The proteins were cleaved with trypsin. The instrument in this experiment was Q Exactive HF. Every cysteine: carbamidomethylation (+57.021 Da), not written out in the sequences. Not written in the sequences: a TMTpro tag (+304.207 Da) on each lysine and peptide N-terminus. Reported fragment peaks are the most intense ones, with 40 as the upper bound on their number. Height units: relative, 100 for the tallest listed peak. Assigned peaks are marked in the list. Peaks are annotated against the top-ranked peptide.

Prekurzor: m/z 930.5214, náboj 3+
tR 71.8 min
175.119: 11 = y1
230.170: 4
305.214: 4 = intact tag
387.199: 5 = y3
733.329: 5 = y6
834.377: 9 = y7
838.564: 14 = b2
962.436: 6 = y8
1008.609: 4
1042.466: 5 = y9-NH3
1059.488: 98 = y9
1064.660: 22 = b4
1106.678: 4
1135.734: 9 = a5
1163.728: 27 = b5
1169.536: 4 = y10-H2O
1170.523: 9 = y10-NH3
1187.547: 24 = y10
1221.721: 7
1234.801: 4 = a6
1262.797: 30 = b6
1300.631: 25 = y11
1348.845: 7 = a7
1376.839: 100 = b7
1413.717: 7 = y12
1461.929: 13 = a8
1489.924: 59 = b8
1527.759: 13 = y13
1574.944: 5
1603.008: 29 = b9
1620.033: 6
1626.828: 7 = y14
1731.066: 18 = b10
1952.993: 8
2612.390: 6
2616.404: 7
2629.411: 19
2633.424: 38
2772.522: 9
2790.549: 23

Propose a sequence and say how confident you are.
TKPEVVNILQPQTTMNPDR
Certainty: high
Competing matches: none

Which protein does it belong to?
NOVA alternative splicing regulator 2 (Nova2, F1M4H5), residues 175 to 193; it is shared, with other genes numbering 1.

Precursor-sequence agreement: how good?
Theoretical m/z = 930.5207, thus error = +0.8 ppm.

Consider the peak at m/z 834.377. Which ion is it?
Assignment for m/z 834.377: y7, i.e. the last 7 residues (TTMNPDR), charge 1+.

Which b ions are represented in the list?
b2, b4, b5, b6, b7, b8, b9 and b10.